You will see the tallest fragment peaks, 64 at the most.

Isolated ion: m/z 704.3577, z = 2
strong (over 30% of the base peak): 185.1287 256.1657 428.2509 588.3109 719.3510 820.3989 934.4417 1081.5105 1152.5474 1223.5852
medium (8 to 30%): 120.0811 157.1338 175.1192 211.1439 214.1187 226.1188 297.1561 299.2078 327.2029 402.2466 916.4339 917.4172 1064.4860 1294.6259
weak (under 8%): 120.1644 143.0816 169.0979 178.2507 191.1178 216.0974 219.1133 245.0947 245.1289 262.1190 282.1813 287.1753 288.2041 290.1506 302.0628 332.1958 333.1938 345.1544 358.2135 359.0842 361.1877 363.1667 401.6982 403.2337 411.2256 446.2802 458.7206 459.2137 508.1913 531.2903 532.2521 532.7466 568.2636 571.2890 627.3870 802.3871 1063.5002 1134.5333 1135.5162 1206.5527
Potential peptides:
1. LAAAFNTMGENLR (99%)
Mods: none | Theoretical neutral mass: 1406.6976 Da | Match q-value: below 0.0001 | Residues whose order the peaks leave open: none
Ion assignments: 120.0811: F immonium, 143.0816: internal AA, 157.1338: a2, 175.1192: y1, 185.1287: b2, 191.1178: internal AF-CO, 214.1187: internal AAA, 216.0974: internal NT, 219.1133: internal AF, 256.1657: b3, 262.1190: internal FN, 288.2041: y2, 290.1506: internal AAF, 299.2078: a4, 327.2029: b4, 345.1544: internal FNT-H2O, 361.1877: internal AAAF, 363.1667: internal FNT, 401.6982: y7-H2O++, 402.2466: y3, 458.7206: y8-H2O++, 459.2137: y8-NH3++, 531.2903: y4, 532.2521: y9-H2O++, 532.7466: y9-NH3++, 568.2636: y10-NH3++, 571.2890: b6-NH3, 588.3109: b6, 719.3510: y6, 802.3871: b8-H2O, 820.3989: b8, 916.4339: y8-H2O, 917.4172: y8-NH3, 934.4417: y8, 1063.5002: y9-H2O, 1064.4860: y9-NH3, 1081.5105: y9, 1134.5333: y10-H2O, 1135.5162: y10-NH3, 1152.5474: y10, 1206.5527: y11-NH3, 1223.5852: y11, 1294.6259: y12

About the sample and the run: Sample organism: Moorella thermoacetica ATCC 39073. Conditions of this sample: strain: ATCC 39073. The peptides result from digestion with trypsin. Fragment spectra were generated by HCD and measured on Orbitrap Fusion Lumos.